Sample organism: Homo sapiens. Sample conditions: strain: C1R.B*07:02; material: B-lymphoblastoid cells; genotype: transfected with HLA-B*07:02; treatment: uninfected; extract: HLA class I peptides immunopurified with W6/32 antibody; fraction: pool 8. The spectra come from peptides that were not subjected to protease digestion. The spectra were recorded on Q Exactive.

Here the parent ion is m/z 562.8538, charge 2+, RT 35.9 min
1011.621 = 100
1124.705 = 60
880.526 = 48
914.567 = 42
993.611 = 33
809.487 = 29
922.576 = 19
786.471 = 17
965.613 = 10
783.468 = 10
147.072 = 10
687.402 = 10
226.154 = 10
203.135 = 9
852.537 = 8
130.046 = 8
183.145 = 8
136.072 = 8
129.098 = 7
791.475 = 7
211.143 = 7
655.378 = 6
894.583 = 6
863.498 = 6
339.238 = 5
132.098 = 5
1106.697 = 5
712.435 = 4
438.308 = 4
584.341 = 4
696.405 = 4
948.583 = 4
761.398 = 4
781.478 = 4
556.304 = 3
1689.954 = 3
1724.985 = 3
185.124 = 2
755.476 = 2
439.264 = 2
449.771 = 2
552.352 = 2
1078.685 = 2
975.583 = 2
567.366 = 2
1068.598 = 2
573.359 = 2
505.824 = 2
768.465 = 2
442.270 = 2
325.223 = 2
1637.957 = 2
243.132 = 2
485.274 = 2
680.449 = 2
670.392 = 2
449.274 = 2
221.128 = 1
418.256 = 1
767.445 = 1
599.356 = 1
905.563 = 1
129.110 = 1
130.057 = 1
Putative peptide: LPKVNKELAL
P(correct): 99%
Formula: C52H93N13O14
Calculated mass: 1123.6965 Da
Error: -3.1 ppm
Matched intensity: 65%
Bond coverage: 9 of 9
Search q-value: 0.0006
Protein's organism: Homo sapiens
Stretches of unproven order: none
Interpreted peaks: 211.14 b2+, 226.15 internal PK, 243.13 internal EL, 325.22 internal PKV, 339.24 b3+, 438.31 b4+, 439.26 internal PKVN, 449.27 y8-NH3++, 485.27 internal NKEL, 552.35 b5+, 573.36 y5+, 680.45 b6+, 687.40 y6+, 696.41 internal PKVNKE, 768.47 y7-H2O+, 786.47 y7+, 791.48 b7-H2O+, 809.49 b7+, 894.58 a8+, 914.57 y8+, 922.58 b8+, 965.61 a9+, 993.61 b9+, 1011.62 y9+, 1124.71 prec+